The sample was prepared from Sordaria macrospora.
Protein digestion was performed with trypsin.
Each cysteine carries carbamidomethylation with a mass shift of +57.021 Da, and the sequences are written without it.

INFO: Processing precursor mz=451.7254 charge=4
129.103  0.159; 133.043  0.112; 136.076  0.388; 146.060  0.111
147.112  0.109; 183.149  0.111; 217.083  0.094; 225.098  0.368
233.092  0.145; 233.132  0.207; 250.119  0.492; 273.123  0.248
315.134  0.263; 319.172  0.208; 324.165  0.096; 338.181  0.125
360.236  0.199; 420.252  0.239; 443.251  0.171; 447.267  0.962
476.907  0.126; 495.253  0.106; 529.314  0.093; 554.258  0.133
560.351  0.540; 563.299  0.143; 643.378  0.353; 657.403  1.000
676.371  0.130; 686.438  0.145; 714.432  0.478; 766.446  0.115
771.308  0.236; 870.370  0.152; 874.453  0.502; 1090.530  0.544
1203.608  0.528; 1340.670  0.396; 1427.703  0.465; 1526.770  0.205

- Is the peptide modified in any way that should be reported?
  No, there is none to report.

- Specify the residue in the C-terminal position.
  K, lysine.

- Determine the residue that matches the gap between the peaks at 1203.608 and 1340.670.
  The residue matching the gap of 137.062 is histidine (H), residue mass 137.059.

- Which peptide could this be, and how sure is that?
  NYVSHITDCGPLSGRK 99%

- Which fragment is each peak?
  129.103: y1-H2O, 133.043: imm. C(cam), 136.076: imm. Y, 147.112: y1, 217.083: int. TD, 225.098: int. SH, 250.119: a2, 324.165: int. VSH, 338.181: int. SHI, 360.236: y3, 447.267: y4, 560.351: y5, 657.403: y6, 714.432: y7, 874.453: y8, 1090.530: y10, 1203.608: y11, 1340.670: y12, 1427.703: y13, 1526.770: y14

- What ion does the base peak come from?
  m/z 657.403 is y6: the last 6 residues (PLSGRK), charge 1+.

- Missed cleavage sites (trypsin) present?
  1; cleavage was missed after R15.